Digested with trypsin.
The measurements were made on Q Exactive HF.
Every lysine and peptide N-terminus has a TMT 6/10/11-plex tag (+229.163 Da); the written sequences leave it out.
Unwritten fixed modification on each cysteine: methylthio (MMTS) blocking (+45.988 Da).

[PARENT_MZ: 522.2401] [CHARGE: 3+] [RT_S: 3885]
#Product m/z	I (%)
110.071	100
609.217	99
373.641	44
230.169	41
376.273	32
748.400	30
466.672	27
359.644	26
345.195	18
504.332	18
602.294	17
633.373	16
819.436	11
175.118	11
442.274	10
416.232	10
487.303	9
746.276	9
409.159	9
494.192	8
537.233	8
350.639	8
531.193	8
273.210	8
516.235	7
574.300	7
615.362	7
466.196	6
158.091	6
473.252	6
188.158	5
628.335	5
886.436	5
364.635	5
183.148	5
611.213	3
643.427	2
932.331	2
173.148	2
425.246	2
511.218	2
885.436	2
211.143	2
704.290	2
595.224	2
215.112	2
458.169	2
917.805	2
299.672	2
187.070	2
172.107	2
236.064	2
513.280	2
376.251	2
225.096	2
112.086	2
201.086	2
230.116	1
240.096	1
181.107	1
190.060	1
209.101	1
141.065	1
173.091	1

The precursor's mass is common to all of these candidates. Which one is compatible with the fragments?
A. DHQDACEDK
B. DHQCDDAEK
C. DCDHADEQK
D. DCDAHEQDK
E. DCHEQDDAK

C
b and y ions with a match: 3 for A, 3 for B, 15 for C, 7 for D and 4 for E.

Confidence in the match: confident
Ions assigned: 110.071 is immonium H, 181.107 is internal HA-28, 187.070 is internal AD, 209.101 is internal HA, 230.169 is cleaved tag, 345.195 is b1, 364.635 is b4-18^2+, 373.641 is b4^2+, 376.273 is y1, 409.159 is b5^2+, 466.196 is a2, 466.672 is b6^2+, 487.303 is y2-17, 494.192 is b2, 504.332 is y2, 516.235 is precursor-18^3+, 531.193 is b7^2+, 595.224 is b8^2+, 609.217 is b3, 615.362 is y3-18, 633.373 is y3, 746.276 is b4, 748.400 is y4, 819.436 is y5, 932.331 is b6